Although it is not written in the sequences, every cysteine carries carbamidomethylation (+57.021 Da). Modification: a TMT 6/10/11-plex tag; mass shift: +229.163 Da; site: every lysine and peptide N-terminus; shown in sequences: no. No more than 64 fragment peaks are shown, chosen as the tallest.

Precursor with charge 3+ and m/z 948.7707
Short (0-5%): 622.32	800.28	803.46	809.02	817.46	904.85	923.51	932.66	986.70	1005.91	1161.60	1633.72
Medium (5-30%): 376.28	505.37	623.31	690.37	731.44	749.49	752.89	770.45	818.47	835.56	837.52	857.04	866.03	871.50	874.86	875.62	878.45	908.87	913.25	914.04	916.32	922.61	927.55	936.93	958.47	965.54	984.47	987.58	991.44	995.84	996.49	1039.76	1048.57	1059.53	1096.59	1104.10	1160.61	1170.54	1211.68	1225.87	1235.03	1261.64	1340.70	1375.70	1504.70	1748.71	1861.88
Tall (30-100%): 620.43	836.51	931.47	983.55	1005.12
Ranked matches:
  DYDFTSTTTNEEDLFSEDEK, probability 0.99
Mods: only the fixed ones | Error: -0.4 ppm | Matched intensity: 83% | Bonds covered: 17 of 19 | Taxon: Homo sapiens | Measured neutral mass: 2843.290 Da | Stretches of unproven order: D1-D3
Assigned peaks:
836.51	y5
1005.12	b15(2+)
931.47	b14(2+)
983.55	y6
620.43	y3
1059.53	b7
874.86	b13(2+)
922.61	b14-18(2+)
749.49	y4
752.89	b11(2+)
871.50	b5
818.47	y5-18
376.28	y1
1160.61	b8
770.45	b4
1261.64	b9
1235.03	b19(2+)
866.03	b13-18(2+)
505.37	y2
958.47	b6
1375.70	b10
1048.57	b16(2+)
1211.68	y8
965.54	y6-18
837.52	y5 M+1
1748.71	b13
984.47	y6 M+1
1104.10	b17-18(2+)
1170.54	b18(2+)
623.31	b3
1039.76	b16-18(2+)
1504.70	b11
1096.59	y7
1861.88	b14
1340.70	y9
731.44	y4-18
987.58	y15(2+)
1633.72	b12
817.46	b12(2+)

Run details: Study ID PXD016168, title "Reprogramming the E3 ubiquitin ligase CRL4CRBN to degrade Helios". Organism(s): Homo sapiens. Experimental condition: run type: fraction series; strain: Jurkat; material: cells; health: T-cell acute lymphoblastic leukemia cell line; time: 4 hours; tmt channels: vehicle (DMSO) x3, ALV1 1 µM, ALV2 1 µM; fraction: 23. Digestion was done with trypsin. Instrument = Orbitrap Fusion Lumos; fragmentation = CID. The fragment scans are low resolution (about ±0.5 m/z).